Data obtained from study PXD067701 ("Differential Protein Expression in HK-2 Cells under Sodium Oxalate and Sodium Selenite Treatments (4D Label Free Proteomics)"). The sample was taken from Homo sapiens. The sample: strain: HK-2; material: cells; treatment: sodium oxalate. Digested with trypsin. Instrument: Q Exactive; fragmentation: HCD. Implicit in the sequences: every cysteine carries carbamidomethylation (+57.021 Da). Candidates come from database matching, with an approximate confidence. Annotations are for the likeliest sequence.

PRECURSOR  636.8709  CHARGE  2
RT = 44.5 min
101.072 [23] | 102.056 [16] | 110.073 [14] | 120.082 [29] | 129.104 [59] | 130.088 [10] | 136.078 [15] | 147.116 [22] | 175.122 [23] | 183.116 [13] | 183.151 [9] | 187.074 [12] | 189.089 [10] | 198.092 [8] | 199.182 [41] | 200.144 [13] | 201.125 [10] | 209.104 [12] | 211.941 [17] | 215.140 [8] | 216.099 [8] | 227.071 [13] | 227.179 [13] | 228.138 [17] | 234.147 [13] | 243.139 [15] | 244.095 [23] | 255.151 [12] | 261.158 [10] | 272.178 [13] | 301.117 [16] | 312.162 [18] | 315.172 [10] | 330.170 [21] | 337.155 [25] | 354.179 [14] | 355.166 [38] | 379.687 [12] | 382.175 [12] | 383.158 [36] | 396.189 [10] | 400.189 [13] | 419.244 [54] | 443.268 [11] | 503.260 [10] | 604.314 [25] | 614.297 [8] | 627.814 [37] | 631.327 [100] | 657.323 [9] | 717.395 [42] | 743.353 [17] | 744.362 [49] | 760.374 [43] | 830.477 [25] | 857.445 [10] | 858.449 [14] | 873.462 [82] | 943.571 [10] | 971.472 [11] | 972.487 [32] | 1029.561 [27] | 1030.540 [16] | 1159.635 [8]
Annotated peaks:
* 717.395 = y6
* 830.477 = y7
* 604.314 = y5
* 175.122 = y1
* 101.072 = imm Q
* 330.170 = b3
* 312.162 = b3-H2O
* 102.056 = imm E
* 183.116 = b2-H2O
* 943.571 = y8
* 201.125 = b2
* 503.260 = y4
* 1159.635 = y10
Best hit: ISELILTAQER
Assignment confidence: 90%
Chemical formula: C55H97N15O19; Explained intensity: 18%; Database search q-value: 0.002; From protein: Far upstream element-binding protein 3 (FUBP3, Q96I24); Location: 317-327; Measured neutral mass: 1271.727 Da; Stretches of unproven order: A8-E10